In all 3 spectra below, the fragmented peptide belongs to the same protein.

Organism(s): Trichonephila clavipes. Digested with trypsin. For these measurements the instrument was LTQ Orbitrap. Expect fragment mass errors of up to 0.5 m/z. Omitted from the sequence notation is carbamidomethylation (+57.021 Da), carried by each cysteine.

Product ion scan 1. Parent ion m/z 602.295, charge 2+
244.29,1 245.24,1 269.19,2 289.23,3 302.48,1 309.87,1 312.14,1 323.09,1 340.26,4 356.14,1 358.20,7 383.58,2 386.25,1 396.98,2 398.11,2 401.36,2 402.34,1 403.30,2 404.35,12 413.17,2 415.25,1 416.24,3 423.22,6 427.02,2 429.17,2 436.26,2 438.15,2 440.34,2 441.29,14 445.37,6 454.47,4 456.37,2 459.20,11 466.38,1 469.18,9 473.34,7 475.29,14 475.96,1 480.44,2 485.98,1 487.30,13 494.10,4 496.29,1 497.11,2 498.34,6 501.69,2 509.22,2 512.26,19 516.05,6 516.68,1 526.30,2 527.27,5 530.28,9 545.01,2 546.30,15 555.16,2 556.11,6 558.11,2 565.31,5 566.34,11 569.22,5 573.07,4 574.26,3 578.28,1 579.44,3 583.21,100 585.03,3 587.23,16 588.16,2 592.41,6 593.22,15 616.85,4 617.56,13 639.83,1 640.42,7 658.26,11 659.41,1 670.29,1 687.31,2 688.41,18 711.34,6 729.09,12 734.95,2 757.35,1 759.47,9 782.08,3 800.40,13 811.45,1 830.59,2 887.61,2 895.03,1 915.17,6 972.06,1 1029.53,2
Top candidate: SGASAAAAAAADGGR 90%
Matched peaks: 289.23 [y3+] | 404.35 [y4+] | 445.37 [b6+] | 475.29 [y5+] | 498.34 [b7-H2O+] | 530.28 [y13++] | 546.30 [y6+] | 569.22 [b8-H2O+] | 587.23 [b8+] | 588.16 [b8+ isotope] | 593.22 [p-H2O++] | 617.56 [y7+] | 640.42 [b9-H2O+] | 658.26 [b9+] | 659.41 [b9+ isotope] | 688.41 [y8+] | 711.34 [b10-H2O+] | 759.47 [y9+] | 800.40 [b11+] | 1029.53 [b14+]

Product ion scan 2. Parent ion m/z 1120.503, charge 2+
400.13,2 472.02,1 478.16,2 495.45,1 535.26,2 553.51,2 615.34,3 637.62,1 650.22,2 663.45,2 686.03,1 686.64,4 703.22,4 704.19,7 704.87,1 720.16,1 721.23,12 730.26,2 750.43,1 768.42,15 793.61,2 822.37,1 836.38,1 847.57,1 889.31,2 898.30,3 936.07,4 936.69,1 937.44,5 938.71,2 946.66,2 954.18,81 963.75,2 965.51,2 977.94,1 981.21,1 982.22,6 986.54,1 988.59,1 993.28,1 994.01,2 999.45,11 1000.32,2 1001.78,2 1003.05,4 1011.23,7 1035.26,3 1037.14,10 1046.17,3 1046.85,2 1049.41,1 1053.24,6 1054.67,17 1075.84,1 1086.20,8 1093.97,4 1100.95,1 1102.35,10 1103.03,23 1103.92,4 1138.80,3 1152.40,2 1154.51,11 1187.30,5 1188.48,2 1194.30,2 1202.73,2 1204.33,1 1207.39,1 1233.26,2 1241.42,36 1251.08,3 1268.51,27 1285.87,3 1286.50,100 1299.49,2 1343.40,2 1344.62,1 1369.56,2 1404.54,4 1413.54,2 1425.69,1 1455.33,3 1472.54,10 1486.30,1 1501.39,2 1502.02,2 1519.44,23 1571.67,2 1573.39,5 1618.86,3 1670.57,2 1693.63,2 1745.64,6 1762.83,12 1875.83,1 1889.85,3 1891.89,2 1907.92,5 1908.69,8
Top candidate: YSNIGSVDYSTVGETNGYLSN 99%
Matched peaks: 703.22 [b7-H2O+] | 704.19 [b7-NH3+] | 721.23 [b7+] | 768.42 [y7+] | 954.18 [y9+] | 982.22 [b9-NH3+] | 999.45 [b9+] | 1000.32 [b9+ isotope] | 1035.26 [y10-H2O+] | 1053.24 [y10+] | 1086.20 [b10+] | 1154.51 [y11+] | 1187.30 [b11+] | 1188.48 [b11+ isotope] | 1241.42 [y12+] | 1268.51 [b12-H2O+] | 1286.50 [b12+] | 1404.54 [y13+] | 1472.54 [b14+] | 1519.44 [y14+] | 1670.57 [b16-NH3+] | 1745.64 [y17-NH3+] | 1762.83 [y17+] | 1889.85 [b18-H2O+] | 1907.92 [b18+]

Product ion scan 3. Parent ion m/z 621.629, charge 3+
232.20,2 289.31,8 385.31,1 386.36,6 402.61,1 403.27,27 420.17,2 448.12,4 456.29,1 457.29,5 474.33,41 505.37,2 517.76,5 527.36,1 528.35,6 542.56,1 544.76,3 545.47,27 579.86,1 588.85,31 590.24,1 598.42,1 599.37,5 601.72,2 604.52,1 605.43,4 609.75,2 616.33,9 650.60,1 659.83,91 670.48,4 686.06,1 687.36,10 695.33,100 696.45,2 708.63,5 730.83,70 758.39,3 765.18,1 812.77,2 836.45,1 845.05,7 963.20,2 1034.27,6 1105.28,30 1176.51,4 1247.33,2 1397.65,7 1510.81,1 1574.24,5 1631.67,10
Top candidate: GYGGLGRGGDSGAAAAAANGGR 99%
Matched peaks: 289.31 [y3+] | 403.27 [y4+] | 420.17 [a5+] | 448.12 [b5+] | 457.29 [y5-NH3+] | 474.33 [y5+] | 517.76 [b12++] | 528.35 [y6-NH3+] | 588.85 [b14++] | 599.37 [y7-NH3+] | 616.33 [y7+] | 659.83 [b16++] | 670.48 [y8-NH3+] | 687.36 [y8+] | 695.33 [b17++] | 708.63 [y17++] | 730.83 [b18++] | 845.05 [b21++] | 1034.27 [b12+] | 1105.28 [b13+] | 1176.51 [b14+] | 1397.65 [y17-H2O+] | 1631.67 [b20+]

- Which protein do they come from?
  Major ampullate spidroin 3B variant 3 (MaSp3B3, A0A8X6WIM3).